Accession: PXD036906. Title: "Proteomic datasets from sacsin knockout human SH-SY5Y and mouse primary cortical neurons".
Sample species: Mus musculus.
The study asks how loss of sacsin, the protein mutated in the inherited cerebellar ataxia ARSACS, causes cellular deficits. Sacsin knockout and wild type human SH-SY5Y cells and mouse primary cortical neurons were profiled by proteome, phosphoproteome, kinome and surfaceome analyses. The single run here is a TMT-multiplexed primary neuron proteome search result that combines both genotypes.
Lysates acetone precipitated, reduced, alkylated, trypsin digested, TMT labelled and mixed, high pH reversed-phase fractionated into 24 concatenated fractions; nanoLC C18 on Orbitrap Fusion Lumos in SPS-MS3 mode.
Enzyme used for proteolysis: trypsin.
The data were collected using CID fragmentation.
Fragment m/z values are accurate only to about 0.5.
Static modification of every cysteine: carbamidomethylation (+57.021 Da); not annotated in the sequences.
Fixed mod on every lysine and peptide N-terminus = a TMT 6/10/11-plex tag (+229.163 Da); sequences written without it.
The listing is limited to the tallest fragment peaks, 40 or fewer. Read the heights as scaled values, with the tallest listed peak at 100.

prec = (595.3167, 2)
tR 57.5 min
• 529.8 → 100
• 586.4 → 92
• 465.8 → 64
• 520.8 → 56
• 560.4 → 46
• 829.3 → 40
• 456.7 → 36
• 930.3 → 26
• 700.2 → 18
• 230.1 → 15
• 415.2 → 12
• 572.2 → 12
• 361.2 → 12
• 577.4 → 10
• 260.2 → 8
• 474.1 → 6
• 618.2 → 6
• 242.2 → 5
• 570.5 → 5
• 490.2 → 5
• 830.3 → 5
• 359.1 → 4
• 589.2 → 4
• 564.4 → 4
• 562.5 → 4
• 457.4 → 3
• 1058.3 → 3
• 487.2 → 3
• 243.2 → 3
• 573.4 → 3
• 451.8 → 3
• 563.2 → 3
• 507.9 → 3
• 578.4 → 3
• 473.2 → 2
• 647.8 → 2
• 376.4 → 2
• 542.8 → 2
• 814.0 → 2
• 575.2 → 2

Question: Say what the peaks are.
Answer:
| m/z | ion |
|---|---|
| 260.2 | y2 +QI |
| 361.2 | y3 +T |
| 490.2 | y4 +E |
| 618.2 | y5 +Q |
| 359.1 | b1 +E |
| 473.2 | b2 +N |
| 572.2 | b3 +V |
| 700.2 | b4 +Q |
| 829.3 | b5 +E |
| 930.3 | b6 +T |
| 242.2 | y2-H2O |
| 586.4 | p-H2O(2+) |
| 830.3 | b5 13C |

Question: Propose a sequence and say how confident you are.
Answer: ENVQETQI
How sure: very high
Close rivals: none close